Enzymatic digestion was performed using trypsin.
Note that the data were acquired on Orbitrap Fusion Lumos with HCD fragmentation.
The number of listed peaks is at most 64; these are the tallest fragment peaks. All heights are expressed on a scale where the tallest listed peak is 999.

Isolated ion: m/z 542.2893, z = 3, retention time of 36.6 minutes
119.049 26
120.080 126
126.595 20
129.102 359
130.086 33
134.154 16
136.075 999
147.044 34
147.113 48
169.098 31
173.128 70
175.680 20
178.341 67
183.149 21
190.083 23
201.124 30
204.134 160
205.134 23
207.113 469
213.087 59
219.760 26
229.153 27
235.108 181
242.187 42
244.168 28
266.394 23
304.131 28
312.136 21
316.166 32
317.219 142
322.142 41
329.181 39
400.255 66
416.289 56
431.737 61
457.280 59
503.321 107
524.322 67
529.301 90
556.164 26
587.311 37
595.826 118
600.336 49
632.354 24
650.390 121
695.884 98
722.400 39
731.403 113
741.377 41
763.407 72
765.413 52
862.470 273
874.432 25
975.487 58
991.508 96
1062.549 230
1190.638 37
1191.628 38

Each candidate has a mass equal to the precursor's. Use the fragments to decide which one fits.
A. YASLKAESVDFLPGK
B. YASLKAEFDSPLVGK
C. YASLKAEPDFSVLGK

Final answer: C, YASLKAEPDFSVLGK.

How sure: confident, 99%
Assigned peaks:
| m/z | ion |
|---|---|
| 136.075 | Y immonium |
| 207.113 | a2 |
| 129.102 | y1-H2O |
| 862.470 | y8 |
| 1062.549 | y10 |
| 235.108 | b2 |
| 204.134 | y2 |
| 317.219 | y3 |
| 120.080 | F immonium |
| 650.390 | y6 |
| 595.826 | y11^2+ |
| 731.403 | y14^2+ |
| 503.321 | y5 |
| 695.884 | y13^2+ |
| 991.508 | y9 |
| 763.407 | b7 |
| 173.128 | internal SL-CO |
| 400.255 | internal ASLK |
| 431.737 | y8^2+ |
| 213.087 | internal PD |
| 975.487 | b9 |
| 416.289 | y4 |
| 765.413 | y7 |
| 147.113 | y1 |
| 242.187 | internal LK |
| 322.142 | b3 |
| 329.181 | internal KAE |
| 722.400 | y14-H2O^2+ |
| 1190.638 | y11 |
| 587.311 | y11-NH3^2+ |
| 130.086 | y1-NH3 |
| 201.124 | internal SL |
| 304.131 | b3-H2O |